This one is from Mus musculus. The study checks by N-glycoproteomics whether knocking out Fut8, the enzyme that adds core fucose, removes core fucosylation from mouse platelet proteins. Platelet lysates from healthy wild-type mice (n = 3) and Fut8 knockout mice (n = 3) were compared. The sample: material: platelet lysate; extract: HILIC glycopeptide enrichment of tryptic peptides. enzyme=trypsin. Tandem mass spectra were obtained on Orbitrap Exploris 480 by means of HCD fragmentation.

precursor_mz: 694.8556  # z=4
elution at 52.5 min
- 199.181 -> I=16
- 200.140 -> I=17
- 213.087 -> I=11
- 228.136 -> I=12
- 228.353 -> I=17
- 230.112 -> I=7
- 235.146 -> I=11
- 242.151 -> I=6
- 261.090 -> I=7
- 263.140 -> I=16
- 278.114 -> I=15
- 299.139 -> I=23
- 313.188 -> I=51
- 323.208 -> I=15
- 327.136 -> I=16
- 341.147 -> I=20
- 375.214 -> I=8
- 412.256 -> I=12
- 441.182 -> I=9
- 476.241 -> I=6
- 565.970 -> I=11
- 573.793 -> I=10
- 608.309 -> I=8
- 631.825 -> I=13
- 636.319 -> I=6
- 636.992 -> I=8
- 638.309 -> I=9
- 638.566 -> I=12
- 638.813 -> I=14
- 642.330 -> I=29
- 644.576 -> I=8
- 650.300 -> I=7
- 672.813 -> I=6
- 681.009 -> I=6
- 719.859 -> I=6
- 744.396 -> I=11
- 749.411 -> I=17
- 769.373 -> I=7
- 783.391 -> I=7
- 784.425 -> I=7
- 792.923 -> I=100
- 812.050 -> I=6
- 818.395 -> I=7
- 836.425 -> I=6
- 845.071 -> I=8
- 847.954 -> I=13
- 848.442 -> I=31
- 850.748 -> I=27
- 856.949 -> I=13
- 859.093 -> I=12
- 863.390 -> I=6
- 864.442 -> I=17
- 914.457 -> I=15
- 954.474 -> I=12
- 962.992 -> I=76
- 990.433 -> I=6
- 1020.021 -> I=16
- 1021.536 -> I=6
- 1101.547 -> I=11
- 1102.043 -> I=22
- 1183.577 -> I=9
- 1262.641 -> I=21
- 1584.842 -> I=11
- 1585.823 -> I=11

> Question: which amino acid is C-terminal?
The residue is lysine (K).

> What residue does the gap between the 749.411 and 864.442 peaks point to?
The gap amounts to 115.031; the matching residue is aspartate (D) at residue mass 115.027.

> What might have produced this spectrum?
AIQVYYNPDQPPKPGMIDSATQKSK
Reliability: 0.99
Could also be: n/a

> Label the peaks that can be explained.
200.14 internal QV-CO | 213.09 internal PD | 228.14 internal QV | 230.11 internal TQ | 235.15 internal VY-CO | 242.15 internal IQ | 263.14 internal VY | 278.11 internal YN | 299.14 internal YY-CO | 313.19 b3 | 323.21 internal PPK | 327.14 internal YY | 341.15 internal PDQ | 375.21 y7++ | 412.26 b4 | 631.83 y12++ | 642.33 y18+++ | 744.40 y14++ | 749.41 y7 | 792.92 y15++ | 847.95 y16-H2O++ | 856.95 y16++ | 864.44 y8 | 914.46 y17++ | 954.47 y18-NH3++ | 962.99 y18++ | 1020.02 y19++ | 1101.55 y20++ | 1102.04 y20++ iso1 | 1262.64 y12 | 1584.84 y15